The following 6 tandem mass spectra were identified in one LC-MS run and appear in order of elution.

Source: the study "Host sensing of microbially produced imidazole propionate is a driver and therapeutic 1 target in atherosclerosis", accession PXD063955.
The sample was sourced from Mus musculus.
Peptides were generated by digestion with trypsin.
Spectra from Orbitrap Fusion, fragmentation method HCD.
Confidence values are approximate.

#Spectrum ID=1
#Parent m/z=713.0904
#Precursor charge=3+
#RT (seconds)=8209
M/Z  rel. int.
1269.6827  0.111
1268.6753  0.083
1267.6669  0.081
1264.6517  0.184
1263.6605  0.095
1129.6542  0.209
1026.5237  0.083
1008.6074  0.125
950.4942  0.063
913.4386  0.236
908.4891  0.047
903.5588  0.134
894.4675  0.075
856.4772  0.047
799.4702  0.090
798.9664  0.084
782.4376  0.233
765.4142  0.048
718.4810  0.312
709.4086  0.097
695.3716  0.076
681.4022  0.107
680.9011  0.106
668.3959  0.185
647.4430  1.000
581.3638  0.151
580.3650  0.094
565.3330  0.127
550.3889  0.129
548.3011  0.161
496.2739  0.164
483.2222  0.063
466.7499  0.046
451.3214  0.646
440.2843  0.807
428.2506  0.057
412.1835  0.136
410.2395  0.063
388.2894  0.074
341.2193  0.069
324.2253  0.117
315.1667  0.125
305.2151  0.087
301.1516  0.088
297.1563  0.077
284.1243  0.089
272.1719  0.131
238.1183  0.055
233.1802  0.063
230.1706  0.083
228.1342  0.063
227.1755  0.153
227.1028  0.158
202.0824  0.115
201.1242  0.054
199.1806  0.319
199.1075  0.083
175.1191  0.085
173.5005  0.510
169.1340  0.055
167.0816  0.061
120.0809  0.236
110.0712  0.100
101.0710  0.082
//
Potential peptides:
1. [TMTpro]-LINSLYPEGQAPVK[TMTpro], probability 90%
Mass error: +2.5 ppm; Protein: Transgelin-2 (Tagln2, Q9WVA4); Taxon: Mus musculus; Residues whose order the peaks leave open: L1-Y6, P7-E8, G9-Q10
Peak identities:
imm(Q): 101.0710
int. PEG: 284.1243
int. QAP: 297.1563
intact tag: 305.2151
int. INS: 315.1667
y3++: 324.2253
int. PEGQ: 412.1835
int. INSL: 428.2506
y1: 451.3214
int. PEGQA: 483.2222
y2: 550.3889
y8++: 565.3330
y3: 647.4430
y4: 718.4810
y6: 903.5588
b6: 1008.6074
y8: 1129.6542

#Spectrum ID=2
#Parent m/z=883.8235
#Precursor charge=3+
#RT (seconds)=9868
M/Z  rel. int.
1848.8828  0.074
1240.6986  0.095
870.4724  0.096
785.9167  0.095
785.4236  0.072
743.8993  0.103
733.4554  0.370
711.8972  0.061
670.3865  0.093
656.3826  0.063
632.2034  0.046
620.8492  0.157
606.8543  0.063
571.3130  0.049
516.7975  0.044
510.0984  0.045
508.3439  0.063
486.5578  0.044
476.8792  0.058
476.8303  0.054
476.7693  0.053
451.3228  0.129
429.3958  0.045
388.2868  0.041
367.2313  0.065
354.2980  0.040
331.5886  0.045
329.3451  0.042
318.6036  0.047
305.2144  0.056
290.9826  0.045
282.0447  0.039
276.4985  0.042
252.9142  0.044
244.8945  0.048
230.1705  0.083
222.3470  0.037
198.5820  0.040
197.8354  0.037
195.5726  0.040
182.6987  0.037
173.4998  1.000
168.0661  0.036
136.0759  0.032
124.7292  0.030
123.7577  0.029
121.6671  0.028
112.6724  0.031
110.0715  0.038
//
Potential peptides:
1. [TMTpro]-K[TMTpro]DC[Carbamidomethyl]EVVM[Oxidation]M[Oxidation]IGLPGAGK[TMTpro], probability 90%
Mass error: -1.3 ppm; Protein: Heterogeneous nuclear ribonucleoprotein U (Hnrnpu, Q8VEK3); Taxon: Mus musculus; Residues whose order the peaks leave open: K1-E4, M8-L11, P12-A14
Peak identities:
intact tag: 305.2144
y5++: 367.2313
y1: 451.3228
y2: 508.3439
b4++: 571.3130
b5++: 620.8492
b6++: 670.3865
y5: 733.4554
b7++: 743.8993
b5: 1240.6986

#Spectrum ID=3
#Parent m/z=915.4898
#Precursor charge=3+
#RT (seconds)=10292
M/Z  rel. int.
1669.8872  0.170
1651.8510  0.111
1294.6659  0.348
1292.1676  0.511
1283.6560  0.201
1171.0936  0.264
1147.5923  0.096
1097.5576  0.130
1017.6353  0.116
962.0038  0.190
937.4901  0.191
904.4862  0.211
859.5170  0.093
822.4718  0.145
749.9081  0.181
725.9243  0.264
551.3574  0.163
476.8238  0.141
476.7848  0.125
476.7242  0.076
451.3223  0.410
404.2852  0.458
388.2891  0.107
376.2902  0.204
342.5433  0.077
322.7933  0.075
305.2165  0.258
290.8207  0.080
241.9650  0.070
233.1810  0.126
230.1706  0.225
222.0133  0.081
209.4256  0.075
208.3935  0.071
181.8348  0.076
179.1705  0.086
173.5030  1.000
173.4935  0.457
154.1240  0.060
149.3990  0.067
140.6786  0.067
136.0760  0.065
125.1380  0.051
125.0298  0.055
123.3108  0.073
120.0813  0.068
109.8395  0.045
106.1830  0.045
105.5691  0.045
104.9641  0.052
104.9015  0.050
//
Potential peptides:
1. [TMTpro]-VFGVDDNQDYNRPIINEK[TMTpro], probability 90%
Mass error: +1.8 ppm; Protein: Centrosomal protein of 170 kDa (Cep170, Q6A065); Taxon: Mus musculus; Residues whose order the peaks leave open: G3-D5, N7-D9, Y10-R12, P13-E17
Peak identities:
imm(F): 120.0813
imm(Y): 136.0760
intact tag: 305.2165
a1: 376.2902
b1: 404.2852
y1: 451.3223
b2: 551.3574
y9++: 725.9243
b5: 822.4718
y12++: 904.4862
b6: 937.4901
y13++: 962.0038
y6: 1017.6353
y16++: 1097.5576
b17++: 1147.5923
y17++: 1171.0936

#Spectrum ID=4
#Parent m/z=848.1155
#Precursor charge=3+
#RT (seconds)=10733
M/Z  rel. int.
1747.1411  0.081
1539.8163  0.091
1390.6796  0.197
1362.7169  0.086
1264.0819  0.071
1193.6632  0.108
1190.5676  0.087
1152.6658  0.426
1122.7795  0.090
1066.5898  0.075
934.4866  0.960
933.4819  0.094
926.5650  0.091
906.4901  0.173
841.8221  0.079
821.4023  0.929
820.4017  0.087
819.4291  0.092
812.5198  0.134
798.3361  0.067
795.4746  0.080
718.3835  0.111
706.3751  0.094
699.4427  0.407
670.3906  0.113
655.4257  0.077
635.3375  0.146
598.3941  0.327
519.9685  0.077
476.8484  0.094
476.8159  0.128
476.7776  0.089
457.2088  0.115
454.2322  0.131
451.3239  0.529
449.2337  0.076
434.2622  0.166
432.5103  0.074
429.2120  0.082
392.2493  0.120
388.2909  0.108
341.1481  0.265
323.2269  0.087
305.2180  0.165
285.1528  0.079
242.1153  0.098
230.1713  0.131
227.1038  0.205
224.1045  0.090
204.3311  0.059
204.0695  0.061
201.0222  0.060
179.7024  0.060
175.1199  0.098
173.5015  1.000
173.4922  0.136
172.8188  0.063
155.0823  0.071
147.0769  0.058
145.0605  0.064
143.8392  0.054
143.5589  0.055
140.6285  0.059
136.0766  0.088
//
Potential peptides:
1. [TMTpro]-SQDADLPGSSGAPENLTFK[TMTpro], probability 99%
Mass error: +1.5 ppm; Protein: Afadin (Afdn, Q9QZQ1); Taxon: Mus musculus; Residues whose order the peaks leave open: Q2-D3, P7-A12, P13-E14
Peak identities:
int. GS: 145.0605
int. PG: 155.0823
int. PGS-H2O: 224.1045
int. PE: 227.1038
int. PGS: 242.1153
intact tag: 305.2180
int. PEN: 341.1481
b1: 392.2493
y1: 451.3239
int. PENL: 454.2322
int. PGSSGA: 457.2088
y2: 598.3941
b3: 635.3375
y3: 699.4427
b4: 706.3751
y4: 812.5198
b5: 821.4023
a6: 906.4901
y5: 926.5650
b6: 934.4866
y7: 1152.6658
b12: 1390.6796

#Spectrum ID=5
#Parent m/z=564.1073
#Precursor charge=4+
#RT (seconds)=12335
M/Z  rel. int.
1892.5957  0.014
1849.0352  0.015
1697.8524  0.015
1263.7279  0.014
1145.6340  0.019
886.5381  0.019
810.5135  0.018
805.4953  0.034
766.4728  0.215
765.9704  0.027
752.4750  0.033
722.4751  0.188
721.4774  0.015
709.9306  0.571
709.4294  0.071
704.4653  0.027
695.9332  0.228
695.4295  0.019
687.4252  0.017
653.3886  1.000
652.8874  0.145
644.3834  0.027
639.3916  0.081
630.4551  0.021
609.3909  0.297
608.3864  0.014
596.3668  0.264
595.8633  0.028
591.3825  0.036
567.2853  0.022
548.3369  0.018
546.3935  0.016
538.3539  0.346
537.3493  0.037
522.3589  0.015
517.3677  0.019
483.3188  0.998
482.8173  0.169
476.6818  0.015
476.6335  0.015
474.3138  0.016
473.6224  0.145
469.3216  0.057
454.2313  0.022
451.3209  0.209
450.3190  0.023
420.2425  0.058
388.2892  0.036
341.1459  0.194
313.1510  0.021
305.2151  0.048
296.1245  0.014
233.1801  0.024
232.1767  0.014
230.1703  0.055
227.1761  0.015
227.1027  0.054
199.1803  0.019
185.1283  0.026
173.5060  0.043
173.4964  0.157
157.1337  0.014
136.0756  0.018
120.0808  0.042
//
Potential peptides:
1. [TMTpro]-DLK[TMTpro]PENLLLASK[TMTpro], probability 99%
Mass error: +3.3 ppm; Residues whose order the peaks leave open: L2-K3, P4-E5
Peak identities:
int. LA-CO: 157.1337
int. LA: 185.1283
int. LL-CO: 199.1803
int. PE: 227.1027
int. LL: 227.1761
intact tag: 305.2151
int. PEN: 341.1459
b1: 420.2425
y1: 451.3209
int. PENL: 454.2313
b3-H2O++: 474.3138
b3++: 483.3188
y2: 538.3539
int. LK[TMTpro]: 546.3935
y3-H2O: 591.3825
b5++: 596.3668
y3: 609.3909
b6-H2O++: 644.3834
b6++: 653.3886
y4-H2O: 704.4653
b7++: 709.9306
y4: 722.4751
b8++: 766.4728

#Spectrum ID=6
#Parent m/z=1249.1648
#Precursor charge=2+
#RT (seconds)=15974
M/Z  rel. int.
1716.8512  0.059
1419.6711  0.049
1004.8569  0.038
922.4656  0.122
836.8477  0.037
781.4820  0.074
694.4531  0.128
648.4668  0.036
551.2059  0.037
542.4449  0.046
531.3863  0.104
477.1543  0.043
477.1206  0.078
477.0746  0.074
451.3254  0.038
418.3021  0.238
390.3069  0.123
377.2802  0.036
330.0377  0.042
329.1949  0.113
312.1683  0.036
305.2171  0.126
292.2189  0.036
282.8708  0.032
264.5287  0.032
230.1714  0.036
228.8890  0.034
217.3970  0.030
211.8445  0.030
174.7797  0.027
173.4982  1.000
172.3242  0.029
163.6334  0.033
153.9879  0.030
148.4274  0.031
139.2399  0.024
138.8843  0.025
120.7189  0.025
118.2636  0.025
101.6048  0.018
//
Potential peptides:
1. [TMTpro]-IIYSPTVGDPIDEYTTVPGR, probability 90%
Mass error: +3.1 ppm; Protein: Collagen alpha-1(XII) chain (Col12a1, Q60847); Taxon: Mus musculus; Residues whose order the peaks leave open: P5-V7, G8-D12, E13-V17, P18-R20
Peak identities:
intact tag: 305.2171
y3-NH3: 312.1683
y3: 329.1949
a1: 390.3069
b1: 418.3021
b2: 531.3863
b3: 694.4531
b4: 781.4820
y8: 922.4656
y13: 1419.6711
y16: 1716.8512